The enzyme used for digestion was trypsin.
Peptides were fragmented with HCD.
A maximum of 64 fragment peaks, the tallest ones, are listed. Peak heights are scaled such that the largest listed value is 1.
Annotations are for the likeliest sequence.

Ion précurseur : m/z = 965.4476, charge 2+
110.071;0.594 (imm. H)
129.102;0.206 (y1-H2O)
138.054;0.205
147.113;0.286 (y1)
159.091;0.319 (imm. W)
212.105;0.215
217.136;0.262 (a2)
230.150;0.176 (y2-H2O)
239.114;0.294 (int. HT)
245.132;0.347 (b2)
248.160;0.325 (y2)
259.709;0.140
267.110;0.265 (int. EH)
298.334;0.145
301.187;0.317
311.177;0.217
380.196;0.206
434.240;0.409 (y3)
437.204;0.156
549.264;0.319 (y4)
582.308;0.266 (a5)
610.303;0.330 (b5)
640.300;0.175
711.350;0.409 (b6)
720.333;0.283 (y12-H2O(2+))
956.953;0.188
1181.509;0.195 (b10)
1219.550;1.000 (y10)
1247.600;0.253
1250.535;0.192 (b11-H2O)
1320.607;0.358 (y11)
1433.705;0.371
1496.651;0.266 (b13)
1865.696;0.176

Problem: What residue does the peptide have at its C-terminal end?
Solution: K, lysine.

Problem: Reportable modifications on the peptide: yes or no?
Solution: Nope.

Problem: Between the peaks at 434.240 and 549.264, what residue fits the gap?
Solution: The residue mass of aspartate (D) is 115.027, which matches the gap of 115.024.

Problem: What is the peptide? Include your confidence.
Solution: LMVEHTPDEESIDWTK (prob. 99%)

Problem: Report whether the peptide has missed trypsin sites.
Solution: No, none.